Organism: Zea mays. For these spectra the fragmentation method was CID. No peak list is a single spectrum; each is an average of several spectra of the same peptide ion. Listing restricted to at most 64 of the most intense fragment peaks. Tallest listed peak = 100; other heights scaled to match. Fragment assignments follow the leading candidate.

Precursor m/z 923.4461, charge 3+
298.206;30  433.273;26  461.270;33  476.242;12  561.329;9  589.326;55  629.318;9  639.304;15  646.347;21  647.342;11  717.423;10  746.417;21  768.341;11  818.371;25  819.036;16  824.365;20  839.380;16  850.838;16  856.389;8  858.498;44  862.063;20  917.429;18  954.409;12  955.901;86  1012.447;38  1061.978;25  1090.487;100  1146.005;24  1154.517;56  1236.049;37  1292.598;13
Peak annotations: 298.206: b3 | 433.273: a4 | 461.270: b4 | 476.242: int ALYQ | 561.329: a5 | 589.326: b5 | 629.318: b6-NH3 | 639.304: y5 | 646.347: b6 | 647.342: b6 M+1 | 768.341: y6 | 824.365: y21^3 | 839.380: y7 | 850.838: y14^2 | 858.498: b8 | 862.063: y22^3 | 917.429: p-H2O^3 | 954.409: y8 | 955.901: y16^2 | 1012.447: y17^2 | 1061.978: y18^2 | 1090.487: y19^2 | 1146.005: y20-NH3^2 | 1154.517: y20^2 | 1236.049: y21^2 | 1292.598: y22^2
Candidate peptides:
- LALYQGVIPIHMEFSDDAEETFSR (confident, 99%)
Mods: none
Calculated monoisotopic mass: 2767.3163 Da
Share of listed intensity explained: 90%
Bonds covered: 12 of 23